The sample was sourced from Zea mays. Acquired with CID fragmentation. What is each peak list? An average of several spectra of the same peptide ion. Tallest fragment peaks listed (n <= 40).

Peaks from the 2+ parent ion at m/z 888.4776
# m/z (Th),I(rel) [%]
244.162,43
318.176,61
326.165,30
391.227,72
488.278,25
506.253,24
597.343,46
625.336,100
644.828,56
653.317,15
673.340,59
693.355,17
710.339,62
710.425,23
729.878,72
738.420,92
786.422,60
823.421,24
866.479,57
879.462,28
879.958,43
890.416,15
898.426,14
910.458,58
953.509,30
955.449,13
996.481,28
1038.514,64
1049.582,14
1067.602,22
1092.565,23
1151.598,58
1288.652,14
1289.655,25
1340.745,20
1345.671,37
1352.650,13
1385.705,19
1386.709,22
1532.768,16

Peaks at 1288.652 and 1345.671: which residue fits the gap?
Observed difference: 57.019. Matching residue: glycine (G). Residue mass: 57.021.

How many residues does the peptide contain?
16 residues in total.

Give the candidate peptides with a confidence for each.
1. GFLLGHLQSLGFDFPK (near certain, 99%)

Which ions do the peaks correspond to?
244.16 is y(2), 391.23 is y(3), 506.25 is y(4), 653.32 is y(5), 710.34 is y(6), 823.42 is y(7), 910.46 is y(8), 1038.51 is y(9), 1151.60 is y(10), 1288.65 is y(11), 644.83 is y(11)^2+, 1345.67 is y(12), 673.34 is y(12)^2+, 729.88 is y(13)^2+, 786.42 is y(14)^2+, 318.18 is b(3), 488.28 is b(5), 625.34 is b(6), 738.42 is b(7), 866.48 is b(8), 953.51 is b(9), 1385.71 is b(13), 693.36 is b(13)^2+, 1532.77 is b(14), 597.34 is a(6), 710.43 is a(7), 879.46 is precursor-H2O^2+, 879.96 is precursor-NH3^2+, 1386.71 is b(13) isotope